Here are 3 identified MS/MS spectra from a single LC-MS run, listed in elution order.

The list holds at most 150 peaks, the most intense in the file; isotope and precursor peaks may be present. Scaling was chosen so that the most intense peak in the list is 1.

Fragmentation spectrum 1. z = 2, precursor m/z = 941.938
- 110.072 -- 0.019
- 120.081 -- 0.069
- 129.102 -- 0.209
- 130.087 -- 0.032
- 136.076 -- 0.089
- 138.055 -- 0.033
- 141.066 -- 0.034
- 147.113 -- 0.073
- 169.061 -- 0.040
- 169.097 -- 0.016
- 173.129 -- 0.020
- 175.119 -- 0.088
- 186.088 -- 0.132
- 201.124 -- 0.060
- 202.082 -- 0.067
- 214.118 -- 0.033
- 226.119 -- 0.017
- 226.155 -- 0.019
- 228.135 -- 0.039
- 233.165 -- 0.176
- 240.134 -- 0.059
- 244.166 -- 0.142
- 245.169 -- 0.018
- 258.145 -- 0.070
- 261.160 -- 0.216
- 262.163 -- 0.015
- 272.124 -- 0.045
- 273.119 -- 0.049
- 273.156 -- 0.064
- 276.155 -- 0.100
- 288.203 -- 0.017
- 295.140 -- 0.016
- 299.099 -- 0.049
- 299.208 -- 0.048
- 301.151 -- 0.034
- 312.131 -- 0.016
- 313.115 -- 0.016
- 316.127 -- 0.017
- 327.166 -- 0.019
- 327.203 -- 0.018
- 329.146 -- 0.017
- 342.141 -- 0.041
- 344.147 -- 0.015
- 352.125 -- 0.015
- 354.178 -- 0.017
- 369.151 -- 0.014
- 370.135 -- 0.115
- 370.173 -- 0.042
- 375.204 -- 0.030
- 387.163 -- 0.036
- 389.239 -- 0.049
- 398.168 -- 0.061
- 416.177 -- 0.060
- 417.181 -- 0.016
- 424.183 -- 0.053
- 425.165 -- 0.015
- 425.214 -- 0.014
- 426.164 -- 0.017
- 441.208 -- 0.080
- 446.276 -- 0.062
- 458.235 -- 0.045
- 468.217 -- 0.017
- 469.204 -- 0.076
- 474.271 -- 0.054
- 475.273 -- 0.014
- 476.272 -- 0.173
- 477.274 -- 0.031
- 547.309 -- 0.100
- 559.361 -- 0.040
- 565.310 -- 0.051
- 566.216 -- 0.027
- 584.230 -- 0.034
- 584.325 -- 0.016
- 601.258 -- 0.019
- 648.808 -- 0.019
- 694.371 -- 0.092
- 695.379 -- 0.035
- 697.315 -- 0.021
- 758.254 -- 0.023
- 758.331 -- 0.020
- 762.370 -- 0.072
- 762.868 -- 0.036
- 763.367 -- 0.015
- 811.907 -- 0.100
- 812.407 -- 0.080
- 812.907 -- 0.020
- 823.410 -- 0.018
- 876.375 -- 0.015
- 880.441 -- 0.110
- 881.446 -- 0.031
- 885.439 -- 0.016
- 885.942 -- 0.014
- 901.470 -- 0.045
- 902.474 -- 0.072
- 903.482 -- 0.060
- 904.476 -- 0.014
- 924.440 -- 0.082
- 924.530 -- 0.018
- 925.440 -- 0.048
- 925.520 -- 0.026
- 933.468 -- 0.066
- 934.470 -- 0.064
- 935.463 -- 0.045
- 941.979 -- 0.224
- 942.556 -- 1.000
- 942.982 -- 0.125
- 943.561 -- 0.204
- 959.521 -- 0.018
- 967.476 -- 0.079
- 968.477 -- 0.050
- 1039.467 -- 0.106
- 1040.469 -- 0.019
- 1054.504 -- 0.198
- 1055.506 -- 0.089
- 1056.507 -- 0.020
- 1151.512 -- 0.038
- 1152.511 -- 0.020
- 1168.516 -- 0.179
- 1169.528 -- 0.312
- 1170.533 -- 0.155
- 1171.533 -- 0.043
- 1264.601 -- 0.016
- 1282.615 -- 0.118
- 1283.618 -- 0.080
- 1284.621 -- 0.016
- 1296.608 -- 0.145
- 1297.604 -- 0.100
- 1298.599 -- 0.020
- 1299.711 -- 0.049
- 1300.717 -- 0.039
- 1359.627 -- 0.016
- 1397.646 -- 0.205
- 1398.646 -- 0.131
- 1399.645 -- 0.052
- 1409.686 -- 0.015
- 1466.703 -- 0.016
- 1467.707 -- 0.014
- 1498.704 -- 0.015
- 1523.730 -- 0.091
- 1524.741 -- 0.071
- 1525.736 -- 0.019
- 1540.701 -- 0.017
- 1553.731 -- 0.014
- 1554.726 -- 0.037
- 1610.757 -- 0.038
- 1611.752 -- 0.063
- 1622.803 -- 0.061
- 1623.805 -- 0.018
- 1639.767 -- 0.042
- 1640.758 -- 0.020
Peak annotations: 147.113 (y(1)), 276.155 (y(2)), 389.239 (y(3)), 476.272 (y(4)), 547.309 (y(5)), 694.371 (y(6)), 880.441 (y(8)), 967.476 (y(9)), 1054.504 (y(10)), 1169.528 (y(11)), 1282.615 (y(12)), 1397.646 (y(13)), 1553.731 (y(15)), 1610.757 (y(16)), 186.088 (b(2)), 273.119 (b(3)), 387.163 (b(5)), 601.258 (b(7)), 129.102 (y(1)-18), 130.087 (y(1)-17), 258.145 (y(2)-18), 1151.512 (y(11)-18), 1264.601 (y(12)-18), 169.061 (b(2)-17), 312.131 (b(4)-18), 313.115 (b(4)-17), 369.151 (b(5)-18), 370.135 (b(5)-17), 468.217 (b(6)-18), 469.204 (b(6)-17), 584.230 (b(7)-17), 697.315 (b(8)-17), 202.082 (int. SGG), 214.118 (int. GGV), 272.124 (int. GVD), 301.151 (int. SGGV), 316.127 (int. NSGG), 329.146 (int. GGVD), 344.147 (int. DLD), 120.081 (imm(F)), 477.274 (y(4) isotope), 695.379 (y(6) isotope), 881.446 (y(8) isotope), 968.477 (y(9) isotope), 1055.506 (y(10) isotope), 1056.507 (y(10) 2nd isotope), 1152.511 (y(11)-18 isotope), 1170.533 (y(11) isotope), 1171.533 (y(11) 2nd isotope), 1283.618 (y(12) isotope), 1284.621 (y(12) 2nd isotope), 1398.646 (y(13) isotope), 1399.645 (y(13) 2nd isotope), 1611.752 (y(16) isotope)
Plausible peptides:
1. ANSGGVDLDSSGEFASIEK	0.99
Residues whose order the peaks leave open: A1-N2, G12-E13
Apparently also in the isolation window: IFVGGIKEDTEEYNLR, charge 2, m/z 941.98; its peaks: 175.119 (y(1)), 261.160 (b(2)), 288.203 (y(2)), 474.271 (b(5)), 565.310 (y(4)), 924.440 (y(7)), 959.521 (b(9)), 1039.467 (y(8)), 1168.516 (y(9)), 1296.608 (y(10)), 1409.686 (y(11)), 1466.703 (y(12)), 1523.730 (y(13)), 1622.803 (y(14))

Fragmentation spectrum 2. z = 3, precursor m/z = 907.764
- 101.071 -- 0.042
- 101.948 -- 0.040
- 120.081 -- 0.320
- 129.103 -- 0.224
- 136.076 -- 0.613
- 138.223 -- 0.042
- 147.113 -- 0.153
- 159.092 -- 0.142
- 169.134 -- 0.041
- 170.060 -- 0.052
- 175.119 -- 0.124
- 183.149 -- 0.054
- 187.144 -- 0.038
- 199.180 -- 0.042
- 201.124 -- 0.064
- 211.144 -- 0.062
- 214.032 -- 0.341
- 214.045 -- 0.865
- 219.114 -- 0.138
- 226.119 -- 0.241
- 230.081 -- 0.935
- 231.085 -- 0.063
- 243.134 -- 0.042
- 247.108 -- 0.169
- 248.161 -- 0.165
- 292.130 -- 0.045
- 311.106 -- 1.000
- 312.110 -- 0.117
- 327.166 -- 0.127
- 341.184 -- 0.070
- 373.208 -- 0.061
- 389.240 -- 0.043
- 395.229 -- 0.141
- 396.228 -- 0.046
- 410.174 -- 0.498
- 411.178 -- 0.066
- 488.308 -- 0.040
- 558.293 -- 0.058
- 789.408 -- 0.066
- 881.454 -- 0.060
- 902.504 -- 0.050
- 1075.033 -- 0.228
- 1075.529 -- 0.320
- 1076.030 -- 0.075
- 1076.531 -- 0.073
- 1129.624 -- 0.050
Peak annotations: 147.113 (y(1)), 248.161 (y(2)), 395.229 (y(3)), 558.293 (y(4)), 1075.033 (y(17)^2+), 311.106 (b(2)), 410.174 (b(3)), 129.103 (y(1)-18), 247.108 (b(2)-64), 219.114 (int. FA), 226.119 (int. PQ), 292.130 (int. YQ), 327.166 (int. PQT), 101.071 (imm(Q)), 120.081 (imm(F)), 136.076 (imm(Y)), 159.092 (imm(W)), 312.110 (b(2) isotope), 411.178 (b(3) isotope), 1075.529 (y(17)^2+ isotope), 1076.030 (y(17)^2+ 2nd isotope), 1076.531 (y(17)^2+ 3rd isotope)
Plausible peptides:
1. YM[Oxidation]VYPQTFALNADRWYQYFTK	0.90
Residues whose order the peaks leave open: Y1-M2, P5-Q17

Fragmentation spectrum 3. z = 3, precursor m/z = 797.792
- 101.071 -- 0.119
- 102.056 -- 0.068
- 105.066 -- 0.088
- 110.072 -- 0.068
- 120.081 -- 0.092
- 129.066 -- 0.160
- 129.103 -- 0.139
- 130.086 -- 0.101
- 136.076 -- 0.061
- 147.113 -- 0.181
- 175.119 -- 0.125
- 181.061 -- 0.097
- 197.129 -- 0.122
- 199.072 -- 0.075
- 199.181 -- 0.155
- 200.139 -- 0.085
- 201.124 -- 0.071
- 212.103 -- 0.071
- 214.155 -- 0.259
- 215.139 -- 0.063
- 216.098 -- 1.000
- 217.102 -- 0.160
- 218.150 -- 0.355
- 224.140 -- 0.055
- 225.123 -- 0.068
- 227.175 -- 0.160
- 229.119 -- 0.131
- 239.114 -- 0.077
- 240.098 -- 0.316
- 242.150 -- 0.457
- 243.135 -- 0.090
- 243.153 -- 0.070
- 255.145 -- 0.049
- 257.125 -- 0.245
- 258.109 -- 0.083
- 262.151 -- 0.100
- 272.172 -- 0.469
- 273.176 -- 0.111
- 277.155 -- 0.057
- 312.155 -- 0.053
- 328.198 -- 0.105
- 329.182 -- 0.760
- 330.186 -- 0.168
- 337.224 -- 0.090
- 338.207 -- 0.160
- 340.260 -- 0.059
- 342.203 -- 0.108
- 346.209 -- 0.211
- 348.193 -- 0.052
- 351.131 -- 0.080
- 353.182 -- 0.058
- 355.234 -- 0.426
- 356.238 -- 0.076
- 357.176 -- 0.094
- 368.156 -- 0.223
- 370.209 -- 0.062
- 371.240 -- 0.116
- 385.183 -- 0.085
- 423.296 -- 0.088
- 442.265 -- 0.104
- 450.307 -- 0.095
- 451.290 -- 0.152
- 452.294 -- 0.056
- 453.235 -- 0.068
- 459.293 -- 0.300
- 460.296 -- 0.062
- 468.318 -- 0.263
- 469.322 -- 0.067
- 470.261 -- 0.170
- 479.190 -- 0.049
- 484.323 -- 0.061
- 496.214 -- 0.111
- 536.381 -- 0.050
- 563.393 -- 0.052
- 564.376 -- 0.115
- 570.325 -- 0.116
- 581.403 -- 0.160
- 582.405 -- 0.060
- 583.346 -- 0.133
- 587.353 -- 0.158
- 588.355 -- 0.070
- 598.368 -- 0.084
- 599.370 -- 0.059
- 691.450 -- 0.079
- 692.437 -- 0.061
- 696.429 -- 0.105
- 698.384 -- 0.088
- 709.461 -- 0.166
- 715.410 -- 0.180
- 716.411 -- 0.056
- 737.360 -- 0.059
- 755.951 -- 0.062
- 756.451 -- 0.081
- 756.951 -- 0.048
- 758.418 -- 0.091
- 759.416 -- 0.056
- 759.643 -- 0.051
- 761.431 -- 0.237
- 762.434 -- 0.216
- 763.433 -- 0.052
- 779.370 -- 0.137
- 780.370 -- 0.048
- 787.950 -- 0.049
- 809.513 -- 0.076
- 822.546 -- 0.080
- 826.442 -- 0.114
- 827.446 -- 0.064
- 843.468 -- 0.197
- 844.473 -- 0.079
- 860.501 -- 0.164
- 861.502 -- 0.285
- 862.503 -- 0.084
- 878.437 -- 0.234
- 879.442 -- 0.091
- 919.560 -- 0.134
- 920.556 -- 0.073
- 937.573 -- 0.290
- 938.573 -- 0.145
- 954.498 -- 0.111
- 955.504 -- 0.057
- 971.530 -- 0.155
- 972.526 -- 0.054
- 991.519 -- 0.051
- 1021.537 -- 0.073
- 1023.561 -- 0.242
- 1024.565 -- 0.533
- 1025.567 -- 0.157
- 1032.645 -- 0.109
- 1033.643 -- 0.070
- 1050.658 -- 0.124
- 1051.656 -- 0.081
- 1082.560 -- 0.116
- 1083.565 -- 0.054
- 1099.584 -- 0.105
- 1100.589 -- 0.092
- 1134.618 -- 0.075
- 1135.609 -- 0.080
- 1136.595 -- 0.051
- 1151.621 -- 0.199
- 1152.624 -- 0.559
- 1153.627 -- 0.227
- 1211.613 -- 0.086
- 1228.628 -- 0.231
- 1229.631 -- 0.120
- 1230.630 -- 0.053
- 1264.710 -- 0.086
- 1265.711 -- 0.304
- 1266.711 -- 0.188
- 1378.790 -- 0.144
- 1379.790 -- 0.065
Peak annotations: 147.113 (y(1)), 218.150 (y(2)), 346.209 (y(3)), 459.293 (y(4)), 587.353 (y(5)), 715.410 (y(6)), 843.468 (y(7)), 971.530 (y(8)), 1099.584 (y(9)), 1228.628 (y(10)), 242.150 (b(2)), 355.234 (b(3)), 468.318 (b(4)), 581.403 (b(5)), 709.461 (b(6)), 822.546 (b(7)), 937.573 (b(8)), 1050.658 (b(9)), 129.103 (y(1)-18), 130.086 (y(1)-17), 200.139 (y(2)-18), 201.124 (y(2)-17), 328.198 (y(3)-18), 329.182 (y(3)-17), 442.265 (y(4)-17), 570.325 (y(5)-17), 698.384 (y(6)-17), 826.442 (y(7)-17), 954.498 (y(8)-17), 1082.560 (y(9)-17), 1211.613 (y(10)-17), 224.140 (b(2)-18), 225.123 (b(2)-17), 337.224 (b(3)-18), 338.207 (b(3)-17), 450.307 (b(4)-18), 451.290 (b(4)-17), 563.393 (b(5)-18), 564.376 (b(5)-17), 691.450 (b(6)-18), 692.437 (b(6)-17), 919.560 (b(8)-18), 1032.645 (b(9)-18), 101.071 (a(1)), 214.155 (a(2)), 199.181 (int. IL-28), 215.139 (int. IE-28), 227.175 (int. IL), 229.119 (int. LD), 240.098 (int. EQ-18), 243.135 (int. IE), 257.125 (int. QQ), 258.109 (int. EQ), 340.260 (int. ILL), 342.203 (int. LDL), 357.176 (int. QLD), 370.209 (int. QQL), 385.183 (int. QQQ), 470.261 (int. LQLD), 102.056 (imm(E)), 243.153 (b(2) isotope), 330.186 (y(3)-17 isotope), 356.238 (b(3) isotope), 452.294 (b(4)-17 isotope), 460.296 (y(4) isotope), 469.322 (b(4) isotope), 582.405 (b(5) isotope), 588.355 (y(5) isotope), 716.411 (y(6) isotope), 827.446 (y(7)-17 isotope), 844.473 (y(7) isotope), 920.556 (b(8)-18 isotope), 938.573 (b(8) isotope), 955.504 (y(8)-17 isotope), 972.526 (y(8) isotope), 1033.643 (b(9)-18 isotope), 1051.656 (b(9) isotope), 1083.565 (y(9)-17 isotope), 1100.589 (y(9) isotope), 1229.631 (y(10) isotope), 1230.630 (y(10) 2nd isotope)
Plausible peptides:
1. QILLLQLDLIEQQQQQLQAK	0.99
Residues whose order the peaks leave open: Q1-I2
Apparently also in the isolation window: SQLLQYVYNLVPR, charge 2, m/z 796.94; its peaks: 175.119 (y(1)), 216.098 (b(2)), 272.172 (y(2)), 371.240 (y(3)), 484.323 (y(4)), 598.368 (y(5)), 761.431 (y(6)), 860.501 (y(7)), 1023.561 (y(8)), 1151.621 (y(9)), 1264.710 (y(10))

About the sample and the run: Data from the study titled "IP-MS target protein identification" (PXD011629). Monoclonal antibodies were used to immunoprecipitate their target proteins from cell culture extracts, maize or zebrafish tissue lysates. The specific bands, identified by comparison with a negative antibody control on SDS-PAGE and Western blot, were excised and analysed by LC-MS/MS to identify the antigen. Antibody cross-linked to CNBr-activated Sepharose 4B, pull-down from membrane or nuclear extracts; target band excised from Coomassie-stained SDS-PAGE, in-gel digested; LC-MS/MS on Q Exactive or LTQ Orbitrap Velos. The sample: material: SDS-PAGE gel band of immunoprecipitate; treatment: immunoprecipitation with monoclonal antibody; extract: antibody pull-down, in-gel digest. Cleavage enzyme: trypsin. The fragments were produced by HCD.